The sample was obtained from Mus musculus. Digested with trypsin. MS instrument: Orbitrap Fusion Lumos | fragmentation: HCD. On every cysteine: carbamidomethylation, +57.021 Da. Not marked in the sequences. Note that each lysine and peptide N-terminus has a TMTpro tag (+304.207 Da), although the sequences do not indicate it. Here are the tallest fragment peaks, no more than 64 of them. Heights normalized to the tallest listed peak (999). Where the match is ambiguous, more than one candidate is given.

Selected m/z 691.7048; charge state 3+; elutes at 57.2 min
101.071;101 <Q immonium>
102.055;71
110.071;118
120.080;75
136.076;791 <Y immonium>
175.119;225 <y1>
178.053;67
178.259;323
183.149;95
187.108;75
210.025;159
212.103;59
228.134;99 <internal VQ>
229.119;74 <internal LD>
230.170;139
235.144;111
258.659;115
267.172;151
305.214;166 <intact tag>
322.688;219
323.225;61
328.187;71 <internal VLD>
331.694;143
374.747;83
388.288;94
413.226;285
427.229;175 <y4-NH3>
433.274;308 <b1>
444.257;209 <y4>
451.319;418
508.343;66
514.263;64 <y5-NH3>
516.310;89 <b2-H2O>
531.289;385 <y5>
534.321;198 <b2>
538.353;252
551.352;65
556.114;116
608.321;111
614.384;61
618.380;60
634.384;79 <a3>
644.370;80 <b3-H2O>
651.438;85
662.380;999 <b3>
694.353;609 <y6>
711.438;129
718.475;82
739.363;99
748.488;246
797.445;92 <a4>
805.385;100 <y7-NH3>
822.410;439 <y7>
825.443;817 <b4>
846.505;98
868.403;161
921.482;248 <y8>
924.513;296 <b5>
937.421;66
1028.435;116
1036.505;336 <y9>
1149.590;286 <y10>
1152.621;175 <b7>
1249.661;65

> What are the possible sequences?
QTQYVLDVQYSPTAR - 99%

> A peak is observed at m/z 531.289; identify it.
The identity of the m/z 531.289 peak is y5: the last 5 residues (SPTAR), charge 1+.

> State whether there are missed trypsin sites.
None present.

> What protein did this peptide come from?
Cell adhesion molecule 4 (Cadm4, Q8R464), residues 213 to 227.